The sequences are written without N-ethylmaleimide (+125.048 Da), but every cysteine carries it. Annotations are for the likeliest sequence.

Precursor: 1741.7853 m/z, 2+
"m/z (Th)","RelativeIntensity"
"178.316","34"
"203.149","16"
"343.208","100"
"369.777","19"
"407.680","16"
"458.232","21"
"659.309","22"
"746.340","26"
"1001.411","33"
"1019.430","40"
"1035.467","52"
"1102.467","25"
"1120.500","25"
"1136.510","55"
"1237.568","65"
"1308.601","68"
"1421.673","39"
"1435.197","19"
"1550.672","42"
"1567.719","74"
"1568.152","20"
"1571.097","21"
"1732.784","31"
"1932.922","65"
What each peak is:
y3	343.208
y4	458.232
y6	659.309
y7	746.340
y10	1035.467
y11	1136.510
y12	1237.568
y13	1308.601
y14	1421.673
y20	1932.922
y31(2+)	1567.719
b9	1019.430
b14	1550.672
b9-H2O	1001.411
b10-H2O	1102.467
parent-H2O(2+)	1732.784
Likeliest peptide: YGQPEDETVTATEEPGNATALATTSTTSSNDPAR
ID confidence: probable, 90%
Other contenders: nothing close
Theoretical neutral mass: 3481.5605 Da
Mass error: -1.3 ppm
Backbone bonds with an ion: 12 of 33
Precursor neutral mass: 3481.556 Da
Order not fixed by the main ion series: Y1-Q3, P4-V9, T10-E14, P15-A20, S25-T27, S29-N30, P32-R34

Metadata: The study's record names Yarrowia lipolytica and Rhodotorula toruloides. The sample: strain: IFO0880; material: cells; method: label-free data-dependent acquisition, Orbitrap Fusion Lumos. Enzyme used for proteolysis: trypsin. Ion dissociation was performed by HCD.